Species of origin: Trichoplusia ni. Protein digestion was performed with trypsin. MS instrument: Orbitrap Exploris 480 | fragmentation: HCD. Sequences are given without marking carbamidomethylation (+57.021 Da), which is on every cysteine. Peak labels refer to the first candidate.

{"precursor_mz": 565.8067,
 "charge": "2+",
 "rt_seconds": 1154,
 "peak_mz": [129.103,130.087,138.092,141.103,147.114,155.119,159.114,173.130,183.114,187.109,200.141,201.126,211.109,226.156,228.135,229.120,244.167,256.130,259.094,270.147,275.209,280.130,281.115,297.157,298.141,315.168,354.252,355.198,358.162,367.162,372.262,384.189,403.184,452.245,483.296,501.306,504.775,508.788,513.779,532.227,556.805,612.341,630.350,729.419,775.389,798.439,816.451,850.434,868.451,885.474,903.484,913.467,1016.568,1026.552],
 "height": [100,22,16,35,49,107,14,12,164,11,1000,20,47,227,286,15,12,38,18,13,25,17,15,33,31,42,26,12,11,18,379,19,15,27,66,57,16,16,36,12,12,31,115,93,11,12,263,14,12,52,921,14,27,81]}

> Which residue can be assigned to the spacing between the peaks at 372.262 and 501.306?
Measured gap 129.044 versus residue mass 129.043: a match to glutamate (E).

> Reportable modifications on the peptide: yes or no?
No, there is none to report.

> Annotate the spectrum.
y1-H2O+ at 129.103, y1-NH3+ at 130.087, y1+ at 147.114, int SV-CO at 159.114, int LS-CO at 173.130, int LS-H2O at 183.114, int SV at 187.109, a2+ at 200.141, int LS at 201.126, b2-NH3+ at 211.109, int PK at 226.156, b2+ at 228.135, int VE at 229.120, int EE at 259.094, y2+ at 275.209, b3-H2O+ at 297.157, b3-NH3+ at 298.141, b3+ at 315.168, y3-H2O+ at 354.252, int EPK at 355.198, int VEE at 358.162, y3+ at 372.262, b4-H2O+ at 384.189, int SSVE at 403.184, y8++ at 452.245, y4-H2O+ at 483.296, y4+ at 501.306, y9++ at 508.788, prec-H2O++ at 556.805, y5-H2O+ at 612.341, y5+ at 630.350, y6+ at 729.419, y7-H2O+ at 798.439, y7+ at 816.451, y8-H2O+ at 885.474, y8+ at 903.484, y9+ at 1016.568

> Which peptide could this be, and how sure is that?
NLSSVEEPKK
Est. probability: 99%

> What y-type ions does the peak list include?
y1, y2, y3, y4, y5, y6, y7, y8 and y9.

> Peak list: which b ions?
b2 and b3.

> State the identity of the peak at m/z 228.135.
m/z 228.135 is identified as b2+, representing the first 2 residues (NL), charge 1+.

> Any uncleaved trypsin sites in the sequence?
Yes: after K9 (1 in all).